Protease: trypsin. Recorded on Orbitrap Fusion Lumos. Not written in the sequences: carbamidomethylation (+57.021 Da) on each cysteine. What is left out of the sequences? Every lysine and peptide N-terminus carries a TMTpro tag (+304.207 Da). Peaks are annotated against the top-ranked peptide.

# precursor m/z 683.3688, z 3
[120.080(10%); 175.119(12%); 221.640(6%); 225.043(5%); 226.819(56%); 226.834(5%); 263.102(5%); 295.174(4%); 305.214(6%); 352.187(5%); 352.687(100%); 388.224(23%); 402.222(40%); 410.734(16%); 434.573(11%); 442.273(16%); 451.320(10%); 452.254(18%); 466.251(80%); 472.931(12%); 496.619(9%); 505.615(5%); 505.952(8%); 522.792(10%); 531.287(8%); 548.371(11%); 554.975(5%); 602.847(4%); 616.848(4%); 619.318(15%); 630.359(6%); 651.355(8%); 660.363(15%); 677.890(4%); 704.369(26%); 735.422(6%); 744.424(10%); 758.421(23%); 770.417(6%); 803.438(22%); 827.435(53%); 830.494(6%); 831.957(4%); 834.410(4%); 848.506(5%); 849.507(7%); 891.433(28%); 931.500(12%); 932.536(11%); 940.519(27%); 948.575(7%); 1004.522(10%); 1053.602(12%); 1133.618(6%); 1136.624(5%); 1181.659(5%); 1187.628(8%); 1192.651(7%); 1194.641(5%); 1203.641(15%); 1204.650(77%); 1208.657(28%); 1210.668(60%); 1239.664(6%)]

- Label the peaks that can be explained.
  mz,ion
175.119,y1
531.287,y4
630.359,y5
834.410,y7
891.433,y8
1004.522,y9
442.273,b1
221.640,b1++
295.174,b2++
704.369,b3
352.687,b3++
803.438,b4
402.222,b4++
931.500,b5
466.251,b5++
522.792,b6++
770.417,y7-CH4SO
827.435,y8-CH4SO
940.519,y9-CH4SO
1053.602,y10-CH4SO
1181.659,y11-CH4SO
120.080,F immonium
305.214,intact tag

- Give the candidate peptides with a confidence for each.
    HFDVQLLGGM(ox)VLNER | 99%

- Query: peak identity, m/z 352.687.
  The peak at m/z 352.687 belongs to b3++, i.e. the first 3 residues (HFD), charge 2+.

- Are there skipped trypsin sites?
  The peptide contains none.

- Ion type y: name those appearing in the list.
  y1, y4, y5, y7, y8 and y9.